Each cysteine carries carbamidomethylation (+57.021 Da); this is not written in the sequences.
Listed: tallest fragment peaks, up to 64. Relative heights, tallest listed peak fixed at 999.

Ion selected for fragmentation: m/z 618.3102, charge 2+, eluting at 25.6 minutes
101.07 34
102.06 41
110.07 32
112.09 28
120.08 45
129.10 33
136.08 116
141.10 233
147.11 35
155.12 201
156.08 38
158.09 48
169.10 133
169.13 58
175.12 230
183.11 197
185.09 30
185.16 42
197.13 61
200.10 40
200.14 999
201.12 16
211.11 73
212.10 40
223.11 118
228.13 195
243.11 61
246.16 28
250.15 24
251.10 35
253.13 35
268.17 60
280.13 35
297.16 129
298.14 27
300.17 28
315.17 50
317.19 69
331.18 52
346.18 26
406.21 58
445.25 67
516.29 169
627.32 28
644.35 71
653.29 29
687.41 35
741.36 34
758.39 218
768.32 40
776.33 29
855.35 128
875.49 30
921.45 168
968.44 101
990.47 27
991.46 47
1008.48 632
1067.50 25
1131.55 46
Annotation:
* 200.14 = a2
* 1008.48 = y9
* 175.12 = y1
* 758.39 = y7
* 183.11 = internal IS-18
* 228.13 = b2
* 516.29 = y5
* 921.45 = y8
* 297.16 = b3-18
* 223.11 = internal SY-28
* 136.08 = imm. Y
* 211.11 = b2-17
* 644.35 = y6
* 317.19 = y3
* 445.25 = y4
* 243.11 = internal NQ
* 315.17 = b3
* 158.09 = y1-17
* 991.46 = y9-17
* 200.10 = internal QA
* 251.10 = internal SY
* 101.07 = imm. Q
* 741.36 = y7-17
* 112.09 = imm. R-17
* 627.32 = y6-17
* 246.16 = y2
* 300.17 = y3-17
* 298.14 = b3-17
* 990.47 = b9
* 201.12 = internal IS
Sequence: NISYNQAQAAR - almost certain, 99%
Mods: none
Chemical formula: C51H82N18O18
Error: +0.3 ppm
Intensity explained: 69%
Bond coverage: 9 of 10
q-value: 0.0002
Precursor neutral mass: 1234.606 Da
Residues whose order the peaks leave open: N1-I2

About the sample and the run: This one is from Synechococcus elongatus PCC 7942 = FACHB-805. Recorded for this sample: strain: PCC 7942; material: isolated thylakoid membranes; genotype: wild type; medium: BG11; treatment: growth light (40 µmol photons m-2 s-1); time: 14 days. Peptides were generated by digestion with trypsin. The mass spectrometer used for acquisition was Q Exactive.